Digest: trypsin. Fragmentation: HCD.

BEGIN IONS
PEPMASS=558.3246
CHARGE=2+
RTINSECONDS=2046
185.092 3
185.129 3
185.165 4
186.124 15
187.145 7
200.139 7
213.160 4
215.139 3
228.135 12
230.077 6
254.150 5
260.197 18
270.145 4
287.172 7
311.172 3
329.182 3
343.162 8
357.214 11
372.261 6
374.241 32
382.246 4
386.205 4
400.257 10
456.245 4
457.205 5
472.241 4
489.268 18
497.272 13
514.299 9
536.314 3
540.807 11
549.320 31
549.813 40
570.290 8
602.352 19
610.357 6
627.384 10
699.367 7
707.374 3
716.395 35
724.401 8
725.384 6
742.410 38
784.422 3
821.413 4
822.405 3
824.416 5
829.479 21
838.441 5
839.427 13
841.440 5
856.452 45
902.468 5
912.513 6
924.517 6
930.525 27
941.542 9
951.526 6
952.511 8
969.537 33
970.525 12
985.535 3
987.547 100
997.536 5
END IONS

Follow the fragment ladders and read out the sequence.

At charge 2+, a precursor m/z of 558.3246 gives a neutral mass of 1114.635 Da.

y ions, from the C-terminus, starting at water plus a proton (19.018):
y2 260.197: +241.179 = possibly K + L/I
y3 374.241: +114.044 = N
y4 489.268: +115.027 = D
y5 602.352: +113.084 = L/I
y6 716.395: +114.043 = N
y7 829.479: +113.084 = L/I
y8 930.525: +101.046 = T
y9 987.547: +57.022 = G
Remainder from the last y ion to MH+: 128.09 = K

b ladder from the N-terminus, baseline proton = 1.007:
b2 186.124: +185.117 = possibly G + K
b3 287.172: +101.048 = T
b4 400.257: +113.085 = L/I
b5 514.299: +114.042 = N
b6 627.384: +113.085 = L/I
b7 742.410: +115.026 = D
b8 856.452: +114.042 = N
b9 969.537: +113.085 = L/I
Delta mass, final b ion to full peptide (MH+ minus water): 128.09 = K

The matched sequence, KGTLNLDNLK, has a theoretical mass of 1114.635 Da. Telling L from I takes more than these masses.

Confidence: very strong
Fragment assignments: b(2) = 186.12, internal-TL-CO = 187.15, internal-LN-CO = 200.14, internal-TL = 215.14, internal-LN = 228.14, internal-DN = 230.08, y(2) = 260.20, b(3)-NH3 = 270.15, b(3) = 287.17, internal-TLN-H2O = 311.17, internal-TLN = 329.18, internal-NLD = 343.16, y(3)-NH3 = 357.21, a(4) = 372.26, y(3) = 374.24, b(4)-H2O = 382.25, internal-GTLN = 386.21, b(4) = 400.26, internal-LNLD = 456.25, internal-NLDN = 457.21, y(4)-NH3 = 472.24, y(4) = 489.27, b(5)-NH3 = 497.27, b(5) = 514.30, precursor-H2O++ = 549.32, precursor-NH3++ = 549.81, y(5) = 602.35, b(6)-NH3 = 610.36, b(6) = 627.38, y(6)-NH3 = 699.37, y(6) = 716.40, b(7)-H2O = 724.40, b(7)-NH3 = 725.38, b(7) = 742.41, y(7) = 829.48, b(8)-H2O = 838.44, b(8)-NH3 = 839.43, b(8) = 856.45, y(8)-H2O = 912.51, y(8) = 930.53, a(9) = 941.54, b(9)-H2O = 951.53, b(9)-NH3 = 952.51, b(9) = 969.54, y(9)-NH3 = 970.53, y(9) = 987.55